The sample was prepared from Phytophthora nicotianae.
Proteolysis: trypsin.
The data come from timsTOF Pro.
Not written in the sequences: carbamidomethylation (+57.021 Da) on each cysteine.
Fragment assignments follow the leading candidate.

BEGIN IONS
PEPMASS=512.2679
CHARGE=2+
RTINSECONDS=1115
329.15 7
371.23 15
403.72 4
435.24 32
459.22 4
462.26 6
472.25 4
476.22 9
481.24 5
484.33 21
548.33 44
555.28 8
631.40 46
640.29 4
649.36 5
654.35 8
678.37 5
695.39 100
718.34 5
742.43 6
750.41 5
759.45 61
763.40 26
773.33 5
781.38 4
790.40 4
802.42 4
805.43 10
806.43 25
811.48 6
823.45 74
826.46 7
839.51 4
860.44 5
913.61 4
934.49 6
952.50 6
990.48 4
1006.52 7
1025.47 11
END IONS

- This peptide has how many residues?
  Peptide length = 8 residues.

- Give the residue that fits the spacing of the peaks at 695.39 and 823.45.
  The spacing of 128.06 matches glutamine (Q), whose residue mass is 128.06.

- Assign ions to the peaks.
  y3 (435.24), y4 (548.33), y5 (695.39), y6 (823.45), y7 (952.50), b3 (329.15), b4 (476.22), y4-64 (484.33), y5-64 (631.40), y5-17 (678.37), y6-64 (759.45), y6-17 (806.43), y6-17^2 (403.72), y7-18 (934.49)

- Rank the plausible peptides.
  AEQFIIM[Oxidation]R
Estimated probability: 0.99

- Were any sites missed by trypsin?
  It has none.